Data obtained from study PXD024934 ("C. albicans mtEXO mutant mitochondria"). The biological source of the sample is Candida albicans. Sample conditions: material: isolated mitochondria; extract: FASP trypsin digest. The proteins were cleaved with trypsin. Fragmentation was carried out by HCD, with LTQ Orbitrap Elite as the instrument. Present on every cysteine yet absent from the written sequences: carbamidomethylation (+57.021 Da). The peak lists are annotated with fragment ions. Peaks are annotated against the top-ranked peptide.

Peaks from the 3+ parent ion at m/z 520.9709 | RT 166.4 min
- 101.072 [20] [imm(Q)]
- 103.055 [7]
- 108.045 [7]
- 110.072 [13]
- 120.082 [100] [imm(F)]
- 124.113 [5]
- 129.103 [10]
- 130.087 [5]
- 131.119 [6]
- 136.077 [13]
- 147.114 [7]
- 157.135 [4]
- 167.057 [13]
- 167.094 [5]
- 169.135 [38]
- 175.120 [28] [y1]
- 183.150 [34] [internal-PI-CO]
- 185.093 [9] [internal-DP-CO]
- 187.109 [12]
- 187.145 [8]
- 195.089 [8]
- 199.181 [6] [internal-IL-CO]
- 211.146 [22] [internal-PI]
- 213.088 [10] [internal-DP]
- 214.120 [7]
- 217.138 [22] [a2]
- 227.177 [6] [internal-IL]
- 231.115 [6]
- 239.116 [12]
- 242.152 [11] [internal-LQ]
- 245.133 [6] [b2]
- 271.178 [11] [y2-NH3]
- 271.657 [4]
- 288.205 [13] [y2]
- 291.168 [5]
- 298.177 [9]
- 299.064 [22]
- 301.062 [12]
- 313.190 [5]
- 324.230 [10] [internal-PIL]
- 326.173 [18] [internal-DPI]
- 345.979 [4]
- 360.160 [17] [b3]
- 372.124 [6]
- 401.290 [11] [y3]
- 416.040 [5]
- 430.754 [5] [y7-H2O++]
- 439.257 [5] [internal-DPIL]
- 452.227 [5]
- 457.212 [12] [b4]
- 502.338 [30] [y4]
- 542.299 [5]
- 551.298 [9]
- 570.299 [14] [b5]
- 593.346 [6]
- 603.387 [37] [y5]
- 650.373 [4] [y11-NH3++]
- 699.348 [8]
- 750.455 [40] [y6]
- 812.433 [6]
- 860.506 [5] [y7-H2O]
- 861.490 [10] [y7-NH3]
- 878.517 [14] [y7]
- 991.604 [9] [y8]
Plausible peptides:
- LMDPILQFTTIIR (high)
Monoisotopic mass: 1559.8745 Da
Precursor error: +10.5 ppm
Cleavages seen: 11 of 12
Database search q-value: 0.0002
From protein: Pex11p (PEX11, A0A1D8PQD7)
Protein positions: 90-102
Taxon: Candida albicans
Order not shown by the fragments: L1-M2